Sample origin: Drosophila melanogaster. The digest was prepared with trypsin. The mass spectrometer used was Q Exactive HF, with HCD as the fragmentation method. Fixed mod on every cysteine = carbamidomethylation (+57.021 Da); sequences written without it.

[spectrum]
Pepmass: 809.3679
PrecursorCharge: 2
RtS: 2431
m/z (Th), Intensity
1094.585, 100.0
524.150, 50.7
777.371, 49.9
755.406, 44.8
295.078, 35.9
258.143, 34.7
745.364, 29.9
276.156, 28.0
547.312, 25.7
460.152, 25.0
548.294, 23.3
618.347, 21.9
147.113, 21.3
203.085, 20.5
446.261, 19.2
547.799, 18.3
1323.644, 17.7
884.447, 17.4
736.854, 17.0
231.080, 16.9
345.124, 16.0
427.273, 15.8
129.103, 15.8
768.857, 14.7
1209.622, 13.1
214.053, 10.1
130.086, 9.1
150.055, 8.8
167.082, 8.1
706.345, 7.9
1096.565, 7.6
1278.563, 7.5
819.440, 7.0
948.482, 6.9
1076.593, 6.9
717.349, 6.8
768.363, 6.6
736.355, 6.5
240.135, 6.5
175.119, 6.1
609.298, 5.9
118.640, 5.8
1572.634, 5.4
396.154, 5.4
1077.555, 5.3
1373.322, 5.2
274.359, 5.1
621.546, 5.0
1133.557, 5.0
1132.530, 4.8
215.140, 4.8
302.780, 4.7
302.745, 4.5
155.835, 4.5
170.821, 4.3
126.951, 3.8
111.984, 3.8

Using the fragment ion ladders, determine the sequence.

The 2+ precursor ion, m/z 809.3679, has neutral mass 1616.721 Da.

y ladder, starting at 19.018 for water plus a proton, read from the C-terminus:
y1 147.113: +128.095 = K
y2 276.156: +129.043 = E
y4 446.261: +170.105 = possibly A + V, or G + L/I (order not shown)
y5 547.312: +101.051 = T
y6 618.347: +71.035 = A
y7 755.406: +137.059 = H
y8 884.447: +129.041 = E
y10 1094.585: +210.138 = possibly L/I + P (order not shown)
y11 1209.622: +115.037 = D
Between the last y ion and the whole peptide (MH+): 408.11 = a stretch of undetermined residues

The b series is read from the N-terminus and starts from a proton (1.007):
b2 295.078: +294.071 = maybe M(+15.99) + M(+15.99)
b4 524.150: +229.072 = possibly D + N (order not shown)

Between the cleavages of b 295.078 and y 1209.622, by the precursor mass: 114.04 = N

Putting the steps together: [294.071 Da]ND[210.138 Da]EHAT[170.105 Da]EK. This is not a full sequence.

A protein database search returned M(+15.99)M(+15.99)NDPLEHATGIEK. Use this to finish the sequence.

294.071 = M(+15.99)M(+15.99) (calculated 294.071)
210.138 = PL (calculated 210.137)
170.105 = GI (calculated 170.106)
The whole peptide comes to 1616.717 Da, against 1616.721 measured.

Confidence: 99%
Interpreted peaks: 147.113 = y1+; 276.156 = y2+; 446.261 = y4+; 547.312 = y5+; 618.347 = y6+; 755.406 = y7+; 884.447 = y8+; 1094.585 = y10+; 547.799 = y10++; 1209.622 = y11+; 1323.644 = y12+; 295.078 = b2+; 524.150 = b4+; 129.103 = y1-H2O+; 130.086 = y1-NH3+; 258.143 = y2-H2O+; 1077.555 = y10-NH3+; 231.080 = b2-CH4SO+; 345.124 = b3-CH4SO+; 460.152 = b4-CH4SO+; 777.371 = parent-CH4SO++